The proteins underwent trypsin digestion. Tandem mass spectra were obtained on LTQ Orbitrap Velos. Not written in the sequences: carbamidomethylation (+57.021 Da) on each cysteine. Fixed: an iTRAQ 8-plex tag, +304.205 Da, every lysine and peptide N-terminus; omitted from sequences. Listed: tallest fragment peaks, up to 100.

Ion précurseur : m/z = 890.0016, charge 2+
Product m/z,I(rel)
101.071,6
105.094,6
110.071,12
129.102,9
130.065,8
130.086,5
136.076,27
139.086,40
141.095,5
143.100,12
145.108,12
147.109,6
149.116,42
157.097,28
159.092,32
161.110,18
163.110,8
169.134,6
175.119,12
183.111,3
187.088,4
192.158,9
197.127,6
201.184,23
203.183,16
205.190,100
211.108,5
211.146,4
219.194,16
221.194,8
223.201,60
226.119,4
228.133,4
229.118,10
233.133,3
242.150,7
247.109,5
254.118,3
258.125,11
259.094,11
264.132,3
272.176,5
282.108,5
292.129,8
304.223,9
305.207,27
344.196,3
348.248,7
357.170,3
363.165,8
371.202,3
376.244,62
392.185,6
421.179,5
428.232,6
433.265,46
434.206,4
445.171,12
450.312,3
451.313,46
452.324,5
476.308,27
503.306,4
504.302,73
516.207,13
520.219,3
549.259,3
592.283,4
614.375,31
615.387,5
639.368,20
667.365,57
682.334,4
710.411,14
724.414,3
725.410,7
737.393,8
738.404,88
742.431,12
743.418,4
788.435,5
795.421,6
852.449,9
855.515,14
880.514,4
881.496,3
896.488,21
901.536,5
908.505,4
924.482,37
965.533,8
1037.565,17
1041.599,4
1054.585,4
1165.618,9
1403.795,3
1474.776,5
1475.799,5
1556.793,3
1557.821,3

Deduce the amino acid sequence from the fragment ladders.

A precursor at m/z 890.0016 with charge 2+ means a neutral mass of 1777.989 Da.

y series, read from the C-terminus, beginning at water plus a proton (19.018):
y1 451.313: +432.295 = K(+304.21)
y2 614.375: +163.062 = Y
y3 742.431: +128.056 = Q
y4 855.515: +113.084 = L/I
y5 1041.599: +186.084 = W
Gap between the last y ion and the whole peptide (MH+): 737.40 = an unassigned stretch

Stepping through the b ions from the N-terminus, beginning from a proton (1.007):
b1 376.244: +375.237 = A with the terminal +304.21
b2 433.265: +57.021 = G
b3 504.302: +71.037 = A
b4 667.365: +163.063 = Y
b5 738.404: +71.039 = A
b6 924.482: +186.078 = W
b7 1037.565: +113.083 = L/I
b8 1165.618: +128.053 = Q
Spacing between the final b ion and MH+ minus water: 595.37 = a gap, perhaps K(+304.21) + Y

So the match is AGAYAWLQYK, and its mass works out to 1777.998 Da. The steps do not tell L from I, so the letters chosen there are not shown by the ladders.

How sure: 0.99
Peak annotations: 738.404 b5, 504.302 b3, 376.244 b1, 667.365 b4, 433.265 b2, 451.313 y1, 924.482 b6, 159.092 immonium W, 614.375 y2, 136.076 immonium Y, 305.207 tag ion, 476.308 a3, 896.488 a6, 639.368 a4, 1037.565 b7, 855.515 y4, 710.411 a5, 742.431 y3, 1165.618 b8, 363.165 GAYA internal, 725.410 y3-NH3, 348.248 a1, 101.071 immonium Q, 1041.599 y5, 371.202 AWL internal